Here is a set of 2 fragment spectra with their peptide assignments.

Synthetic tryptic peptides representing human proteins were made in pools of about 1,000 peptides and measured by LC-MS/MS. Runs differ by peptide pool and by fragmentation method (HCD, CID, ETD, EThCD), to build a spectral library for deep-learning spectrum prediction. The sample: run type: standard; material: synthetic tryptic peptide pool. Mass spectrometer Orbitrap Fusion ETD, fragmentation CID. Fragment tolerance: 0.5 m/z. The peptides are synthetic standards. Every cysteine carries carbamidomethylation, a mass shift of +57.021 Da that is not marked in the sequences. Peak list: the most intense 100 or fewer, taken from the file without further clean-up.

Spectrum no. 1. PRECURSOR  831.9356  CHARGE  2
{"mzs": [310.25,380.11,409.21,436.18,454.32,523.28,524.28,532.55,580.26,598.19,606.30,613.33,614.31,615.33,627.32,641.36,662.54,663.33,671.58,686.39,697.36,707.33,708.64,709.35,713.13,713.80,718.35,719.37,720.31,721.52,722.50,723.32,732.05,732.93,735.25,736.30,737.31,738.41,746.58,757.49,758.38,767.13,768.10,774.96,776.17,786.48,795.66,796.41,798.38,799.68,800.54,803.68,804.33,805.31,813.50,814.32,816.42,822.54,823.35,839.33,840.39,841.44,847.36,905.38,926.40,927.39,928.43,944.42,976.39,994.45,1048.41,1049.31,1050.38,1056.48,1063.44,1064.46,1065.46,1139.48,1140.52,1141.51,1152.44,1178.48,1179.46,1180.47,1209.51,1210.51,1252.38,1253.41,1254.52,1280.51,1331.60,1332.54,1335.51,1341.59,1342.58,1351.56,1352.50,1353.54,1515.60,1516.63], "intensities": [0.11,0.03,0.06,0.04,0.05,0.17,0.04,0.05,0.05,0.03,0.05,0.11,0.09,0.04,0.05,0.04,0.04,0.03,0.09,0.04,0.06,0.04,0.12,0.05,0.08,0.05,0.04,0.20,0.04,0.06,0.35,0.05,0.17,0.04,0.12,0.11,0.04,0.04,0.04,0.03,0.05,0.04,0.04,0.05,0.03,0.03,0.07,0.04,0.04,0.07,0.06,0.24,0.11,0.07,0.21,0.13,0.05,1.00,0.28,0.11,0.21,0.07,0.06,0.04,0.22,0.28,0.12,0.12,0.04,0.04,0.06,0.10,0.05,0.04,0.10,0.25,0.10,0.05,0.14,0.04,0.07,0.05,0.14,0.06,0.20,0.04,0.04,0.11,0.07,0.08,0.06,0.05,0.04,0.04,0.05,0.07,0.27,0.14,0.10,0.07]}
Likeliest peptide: AVVIAGGTM(ox)QPVSNFR (99%)
Precursor mass error: +0.4 ppm
Labelled peaks: [(523.28, "y4"), (719.37, "y6"), (847.36, "y7"), (994.45, "y8"), (1152.44, "y10"), (1209.51, "y11"), (1280.51, "y12"), (697.36, "y13^2"), (454.32, "b5"), (816.42, "b9"), (944.42, "b10"), (1140.52, "b12"), (1341.59, "b14"), (976.39, "y8-H2O"), (798.38, "b9-H2O"), (926.40, "b10-H2O"), (927.39, "b10-NH3"), (822.54, "p-H2O^2"), (524.28, "y4+i"), (720.31, "y6+i"), (928.43, "b10-NH3+i"), (1141.51, "b12+i")]

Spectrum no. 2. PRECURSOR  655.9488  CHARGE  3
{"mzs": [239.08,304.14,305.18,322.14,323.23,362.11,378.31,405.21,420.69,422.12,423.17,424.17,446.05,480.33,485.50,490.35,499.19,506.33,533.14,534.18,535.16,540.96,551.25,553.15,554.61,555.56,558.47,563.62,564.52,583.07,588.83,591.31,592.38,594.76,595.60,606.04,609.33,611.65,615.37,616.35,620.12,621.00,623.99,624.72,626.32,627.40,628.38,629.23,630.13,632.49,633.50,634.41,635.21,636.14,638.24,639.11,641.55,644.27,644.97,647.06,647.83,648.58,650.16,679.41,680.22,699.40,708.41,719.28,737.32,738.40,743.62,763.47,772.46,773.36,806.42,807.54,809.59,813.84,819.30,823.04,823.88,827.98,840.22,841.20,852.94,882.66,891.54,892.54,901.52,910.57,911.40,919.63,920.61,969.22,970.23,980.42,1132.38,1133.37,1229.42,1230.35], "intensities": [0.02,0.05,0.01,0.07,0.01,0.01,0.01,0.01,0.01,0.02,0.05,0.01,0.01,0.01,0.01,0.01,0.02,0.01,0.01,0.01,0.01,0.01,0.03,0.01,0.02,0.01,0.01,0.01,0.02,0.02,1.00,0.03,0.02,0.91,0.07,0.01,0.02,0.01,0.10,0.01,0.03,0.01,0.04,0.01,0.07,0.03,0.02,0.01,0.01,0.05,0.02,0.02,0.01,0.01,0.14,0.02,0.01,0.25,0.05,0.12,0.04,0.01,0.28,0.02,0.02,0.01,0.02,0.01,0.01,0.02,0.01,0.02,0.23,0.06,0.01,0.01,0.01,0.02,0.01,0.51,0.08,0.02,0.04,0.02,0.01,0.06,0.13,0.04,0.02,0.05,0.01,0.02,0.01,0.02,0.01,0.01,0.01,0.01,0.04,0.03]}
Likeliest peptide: ALHTGEKPYECEECDK (90%); or ALHTADKPYECEECDK (10%)
The fragments do not clearly separate these candidates.
Precursor mass error: +0.1 ppm
Labelled peaks under the best match: [(551.25, "y4"), (840.22, "y6"), (969.22, "y7"), (1229.42, "y9"), (615.37, "y9^2"), (679.41, "y10^2"), (772.46, "y12^2"), (823.04, "y13^2"), (891.54, "y14^2"), (594.76, "y14^3"), (322.14, "b3"), (423.17, "b4"), (609.33, "b6"), (644.27, "b11^2"), (708.41, "b12^2"), (910.57, "b15^2"), (588.83, "y14-H2O^3"), (304.14, "b3-H2O"), (591.31, "b6-H2O"), (650.16, "p-H2O^3"), (424.17, "b4+i"), (841.20, "y6+i"), (970.23, "y7+i"), (1230.35, "y9+i")]